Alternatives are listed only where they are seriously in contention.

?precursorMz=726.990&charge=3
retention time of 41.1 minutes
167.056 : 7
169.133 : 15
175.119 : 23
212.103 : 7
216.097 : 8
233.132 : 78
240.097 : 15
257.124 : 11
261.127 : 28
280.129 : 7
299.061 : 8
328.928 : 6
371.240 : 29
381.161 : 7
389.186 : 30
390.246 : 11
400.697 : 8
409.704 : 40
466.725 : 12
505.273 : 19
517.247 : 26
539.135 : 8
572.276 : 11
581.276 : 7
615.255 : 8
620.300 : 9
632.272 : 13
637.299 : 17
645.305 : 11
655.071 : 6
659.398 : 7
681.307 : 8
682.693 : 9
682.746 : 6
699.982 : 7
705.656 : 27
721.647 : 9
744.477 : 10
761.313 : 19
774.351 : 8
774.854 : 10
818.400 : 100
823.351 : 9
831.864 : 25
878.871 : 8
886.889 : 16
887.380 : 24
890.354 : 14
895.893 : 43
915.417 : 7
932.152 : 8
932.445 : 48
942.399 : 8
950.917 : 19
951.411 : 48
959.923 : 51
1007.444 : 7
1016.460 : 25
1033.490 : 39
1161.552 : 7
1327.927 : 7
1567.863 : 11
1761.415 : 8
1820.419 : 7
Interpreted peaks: {"y_1": 175.12, "y_3": 390.25, "y_4": 505.27, "y_5": 620.30, "y_7": 818.40, "y_7^2+": 409.70, "y_8": 932.45, "y_8^2+": 466.73, "y_9": 1033.49, "y_10": 1161.55, "y_10^2+": 581.28, "y_11^2+": 645.31, "y_13^2+": 774.35, "y_14^2+": 831.86, "y_15^2+": 895.89, "y_16^2+": 959.92, "y_17^2+": 1016.46, "b_2": 261.13, "b_3": 389.19, "b_4": 517.25, "b_5": 632.27, "b_6": 761.31, "b_7": 890.35, "y_7-H2O^2+": 400.70, "y_8-NH3": 915.42, "y_10-H2O^2+": 572.28, "y_14-NH3^2+": 823.35, "y_15-H2O^2+": 886.89, "y_15-NH3^2+": 887.38, "y_16-H2O^2+": 950.92, "y_16-NH3^2+": 951.41, "a_2": 233.13, "parent-CH4SO^3+": 705.66, "internal-NP": 212.10, "internal-TN": 216.10, "internal-QQ": 257.12, "y_13^2+ isotope": 774.85}
ID: M(ox)LQQDEEQQTNPTDDSKR, high, 99%
Monoisotopic mass: 2177.9495 Da | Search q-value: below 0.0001 | Protein match: Nuclear pore complex protein Nup205 (Nup205, Q8IQV9) | Protein's organism: Drosophila melanogaster | Observed mass: 2177.948 Da

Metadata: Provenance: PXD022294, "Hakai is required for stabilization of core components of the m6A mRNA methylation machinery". Taxon: Drosophila melanogaster. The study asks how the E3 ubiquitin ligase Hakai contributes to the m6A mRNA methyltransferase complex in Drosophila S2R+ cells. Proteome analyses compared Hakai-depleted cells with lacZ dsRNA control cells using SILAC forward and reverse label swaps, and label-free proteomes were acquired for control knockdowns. Recorded for this sample: strain: S2R+; material: cells; genotype: control knockdown (lacZ dsRNA). Digestion of the proteins employed trypsin. Spectra were recorded on Q Exactive Plus using HCD fragmentation.